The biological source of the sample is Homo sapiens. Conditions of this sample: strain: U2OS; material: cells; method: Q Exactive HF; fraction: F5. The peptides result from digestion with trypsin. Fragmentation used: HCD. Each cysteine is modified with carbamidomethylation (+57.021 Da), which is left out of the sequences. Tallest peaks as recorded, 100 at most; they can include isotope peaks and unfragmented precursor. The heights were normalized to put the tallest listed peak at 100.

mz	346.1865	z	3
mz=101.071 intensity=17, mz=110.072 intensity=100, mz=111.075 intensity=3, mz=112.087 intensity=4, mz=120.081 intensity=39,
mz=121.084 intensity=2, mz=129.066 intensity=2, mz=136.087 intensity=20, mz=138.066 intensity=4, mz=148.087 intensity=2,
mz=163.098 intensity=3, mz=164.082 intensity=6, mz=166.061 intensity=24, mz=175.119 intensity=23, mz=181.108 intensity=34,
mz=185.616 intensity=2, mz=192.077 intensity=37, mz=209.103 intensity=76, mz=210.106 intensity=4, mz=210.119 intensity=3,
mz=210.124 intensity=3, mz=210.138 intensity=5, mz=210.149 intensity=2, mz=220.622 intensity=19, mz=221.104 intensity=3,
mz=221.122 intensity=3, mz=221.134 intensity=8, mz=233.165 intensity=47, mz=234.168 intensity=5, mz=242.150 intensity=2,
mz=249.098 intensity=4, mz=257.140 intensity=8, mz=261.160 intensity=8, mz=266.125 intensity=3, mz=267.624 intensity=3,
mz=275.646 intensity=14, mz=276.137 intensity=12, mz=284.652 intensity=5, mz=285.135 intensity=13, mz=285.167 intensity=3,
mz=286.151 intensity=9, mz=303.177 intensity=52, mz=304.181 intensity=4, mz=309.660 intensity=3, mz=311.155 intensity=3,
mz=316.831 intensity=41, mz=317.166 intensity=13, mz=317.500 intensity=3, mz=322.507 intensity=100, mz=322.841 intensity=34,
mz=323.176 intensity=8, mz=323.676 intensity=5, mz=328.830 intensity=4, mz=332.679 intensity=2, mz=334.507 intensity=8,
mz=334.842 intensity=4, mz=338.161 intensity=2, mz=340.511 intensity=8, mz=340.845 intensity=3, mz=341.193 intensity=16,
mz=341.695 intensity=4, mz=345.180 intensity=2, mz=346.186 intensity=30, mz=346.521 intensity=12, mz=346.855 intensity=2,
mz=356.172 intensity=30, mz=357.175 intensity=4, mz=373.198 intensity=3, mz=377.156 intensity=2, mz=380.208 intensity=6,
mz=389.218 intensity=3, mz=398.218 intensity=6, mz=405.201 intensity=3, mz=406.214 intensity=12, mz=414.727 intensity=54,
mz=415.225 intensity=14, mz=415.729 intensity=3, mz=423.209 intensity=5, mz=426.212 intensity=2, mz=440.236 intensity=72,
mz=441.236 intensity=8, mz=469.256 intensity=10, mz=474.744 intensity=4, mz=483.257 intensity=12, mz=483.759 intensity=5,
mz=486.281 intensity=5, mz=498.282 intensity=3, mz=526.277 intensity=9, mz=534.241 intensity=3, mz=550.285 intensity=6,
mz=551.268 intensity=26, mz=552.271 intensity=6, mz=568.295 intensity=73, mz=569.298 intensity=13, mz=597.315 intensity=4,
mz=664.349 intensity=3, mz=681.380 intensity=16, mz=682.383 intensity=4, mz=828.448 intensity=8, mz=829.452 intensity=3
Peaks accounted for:
  175.119 y1
  303.177 y2
  440.236 y3
  220.622 y3^2
  568.295 y4
  284.652 y4^2
  681.380 y5
  341.193 y5^2
  828.448 y6
  414.727 y6^2
  483.257 y7^2
  322.507 y7^3
  209.103 b2
  356.172 b3
  469.256 b4
  597.315 b5
  285.167 y2-H2O
  286.151 y2-NH3
  423.209 y3-NH3
  550.285 y4-H2O
  551.268 y4-NH3
  276.137 y4-NH3^2
  664.349 y5-NH3
  332.679 y5-NH3^2
  406.214 y6-NH3^2
  474.744 y7-NH3^2
  338.161 b3-H2O
  181.108 a2
  340.511 precursor-NH3^3
  346.186 precursor^3
  233.165 int FI-CO
  242.150 int IQ
  257.140 int HF-CO
  261.160 int FI
  266.125 int QH
  285.135 int HF
  389.218 int FIQ
  398.218 int HFI
  526.277 int HFIQ
  101.071 immonium Q
  110.072 immonium H
  112.087 immonium R-NH3
  120.081 immonium F
  111.075 immonium H M+1
  121.084 immonium F M+1
  210.106 b2 M+1
  221.122 y3^2 M+1
  234.168 int FI-CO M+1
  304.181 y2 M+1
  322.841 y7^3 M+1
  323.176 y7^3 M+2
  340.845 precursor-NH3^3 M+1
  341.695 y5^2 M+1
  346.521 precursor^3 M+1
  346.855 precursor^3 M+2
  357.175 b3 M+1
  415.225 y6^2 M+1
  415.729 y6^2 M+2
  441.236 y3 M+1
  483.759 y7^2 M+1
  552.271 y4-NH3 M+1
  569.298 y4 M+1
  682.383 y5 M+1
  829.452 y6 M+1
Putative peptide: AHFIQHQR (confidence 0.99)
Monoisotopic mass: 1035.5362 Da; Error: +1.4 ppm; Bonds covered: 7 of 7; Taxon: Homo sapiens; Residues whose order the peaks leave open: none